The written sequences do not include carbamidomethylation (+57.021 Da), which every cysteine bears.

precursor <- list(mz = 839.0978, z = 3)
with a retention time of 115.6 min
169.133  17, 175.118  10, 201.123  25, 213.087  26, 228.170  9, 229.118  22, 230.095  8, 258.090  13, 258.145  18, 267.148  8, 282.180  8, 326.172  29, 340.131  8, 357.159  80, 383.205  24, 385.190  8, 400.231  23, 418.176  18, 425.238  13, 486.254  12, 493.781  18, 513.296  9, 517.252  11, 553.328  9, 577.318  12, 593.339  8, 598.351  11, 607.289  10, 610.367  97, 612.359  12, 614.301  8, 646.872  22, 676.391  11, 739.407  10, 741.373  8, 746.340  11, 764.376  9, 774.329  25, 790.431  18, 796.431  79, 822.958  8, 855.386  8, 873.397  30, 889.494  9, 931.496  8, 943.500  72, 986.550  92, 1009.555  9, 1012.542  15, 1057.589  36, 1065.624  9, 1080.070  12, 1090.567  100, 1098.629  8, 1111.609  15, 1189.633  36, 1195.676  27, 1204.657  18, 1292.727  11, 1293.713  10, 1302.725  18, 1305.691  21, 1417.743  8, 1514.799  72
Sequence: CPVCTGVVKPDIVFFGEPLPQR
Conf.: near certain, 99%
Chemical formula: C114H179N29O31S2 | Calculated mass: 2514.2763 Da | Share of listed intensity explained: 60% | Protein: NAD-dependent protein deacetylase sirtuin-3, mitochondrial (SIRT3, Q9NTG7) | Residues whose order the peaks leave open: C1-P2, C4-V7, P18-L19, P20-Q21
Peak assignments: 175.118 [y1], 213.087 [PD internal], 228.170 [VK internal], 230.095 [a2], 258.090 [b2], 258.145 [TGV internal], 326.172 [PDI internal], 357.159 [b3], 383.205 [y3-NH3], 400.231 [y3], 418.176 [VCTG internal], 425.238 [PDIV internal], 593.339 [y5-NH3], 607.289 [b11^2], 610.367 [y5], 614.301 [PVCTGV internal], 739.407 [y6], 774.329 [b7], 796.431 [y7], 855.386 [b8-H2O], 873.397 [b8], 943.500 [y8], 1080.070 [y19^2], 1090.567 [y9], 1189.633 [y10], 1302.725 [y11], 1417.743 [y12], 1514.799 [y13]
Probably co-isolated: VETGVLKPGMVVTFAPVNVTTEVK (3+, m/z 839.13): 229.118 [b2], 486.254 [b5], 577.318 [y5], 676.391 [y6], 790.431 [y7], 889.494 [y8], 986.550 [y9], 1057.589 [y10], 1204.657 [y11]

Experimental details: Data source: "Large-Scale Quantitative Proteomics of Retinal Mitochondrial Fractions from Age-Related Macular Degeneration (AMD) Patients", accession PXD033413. The sample was sourced from Homo sapiens. Sample conditions: material: retinal pigment epithelium, organelle-enriched fraction; clinical group: early AMD (Minnesota Grading System stage 2). Proteolytic enzyme: trypsin. Analysis was carried out on Orbitrap Fusion Lumos.